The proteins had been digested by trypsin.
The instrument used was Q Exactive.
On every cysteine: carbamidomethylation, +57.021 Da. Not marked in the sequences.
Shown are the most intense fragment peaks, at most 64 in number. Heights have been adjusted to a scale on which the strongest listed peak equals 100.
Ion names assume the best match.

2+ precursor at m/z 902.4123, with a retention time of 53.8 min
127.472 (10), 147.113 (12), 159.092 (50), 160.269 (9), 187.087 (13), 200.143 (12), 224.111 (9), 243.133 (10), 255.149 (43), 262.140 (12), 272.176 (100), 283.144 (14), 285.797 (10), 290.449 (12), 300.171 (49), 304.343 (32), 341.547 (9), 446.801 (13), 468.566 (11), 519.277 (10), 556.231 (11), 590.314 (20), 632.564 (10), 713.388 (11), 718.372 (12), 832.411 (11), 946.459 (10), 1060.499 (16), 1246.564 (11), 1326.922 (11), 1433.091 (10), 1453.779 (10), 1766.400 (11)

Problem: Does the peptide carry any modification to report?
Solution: None.

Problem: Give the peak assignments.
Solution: y1 +K = 147.113, y2 +D = 262.140, y5 +SGL = 519.277, y6 +A = 590.314, y8 +GA = 718.372, y9 +N = 832.411, y10 +N = 946.459, y11 +N = 1060.499, y13 +AD = 1246.564, b2 +WL = 300.171, a2 = 272.176, internal-LE = 243.133, imm(W) = 159.092

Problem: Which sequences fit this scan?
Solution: WLEEADNNNGAASGLDK (confidence 99%)